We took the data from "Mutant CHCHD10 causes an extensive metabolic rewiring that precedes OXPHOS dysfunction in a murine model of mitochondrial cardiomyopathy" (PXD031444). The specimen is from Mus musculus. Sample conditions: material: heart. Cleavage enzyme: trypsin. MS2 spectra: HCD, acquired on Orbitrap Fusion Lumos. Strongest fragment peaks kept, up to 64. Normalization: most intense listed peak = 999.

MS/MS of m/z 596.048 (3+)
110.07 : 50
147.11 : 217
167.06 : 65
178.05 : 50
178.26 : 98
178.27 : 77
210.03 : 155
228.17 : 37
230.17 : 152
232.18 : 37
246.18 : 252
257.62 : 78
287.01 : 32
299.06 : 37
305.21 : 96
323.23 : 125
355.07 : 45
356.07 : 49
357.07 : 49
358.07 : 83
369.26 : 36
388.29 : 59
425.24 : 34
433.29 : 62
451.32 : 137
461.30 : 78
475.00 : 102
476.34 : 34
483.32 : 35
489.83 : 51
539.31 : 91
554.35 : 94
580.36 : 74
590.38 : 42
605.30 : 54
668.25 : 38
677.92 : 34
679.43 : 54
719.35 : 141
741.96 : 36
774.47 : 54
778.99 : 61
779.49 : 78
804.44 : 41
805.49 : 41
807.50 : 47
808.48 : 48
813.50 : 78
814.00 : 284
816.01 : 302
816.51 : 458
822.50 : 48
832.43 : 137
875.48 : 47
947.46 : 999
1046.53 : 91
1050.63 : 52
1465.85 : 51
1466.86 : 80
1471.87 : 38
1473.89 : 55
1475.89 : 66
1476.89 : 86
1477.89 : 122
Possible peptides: {"(tmtpro)-K(tmtpro)QLEVEK(tmtpro)": "90%"}
PTMs: a TMTpro tag on the N-terminus, a TMTpro tag on K1 and a TMTpro tag on K7 | Formula: C62[13C]21H143N13[15N]6O22 | Matched intensity: 11% | Bond coverage: 6 of 6 | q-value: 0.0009 | Protein: Myosin-6 (Myh6, Q02566) | Residues: 1533-1539 | Measured neutral mass: 1785.122 Da
Fragment matches: {"y1": 451.32, "y2": 580.36, "y3": 679.43, "y4": 808.48, "b1++": 369.26, "b2++": 433.29, "b3++": 489.83, "b4++": 554.35, "p-NH3+++": 590.38, "tag ion": 305.21}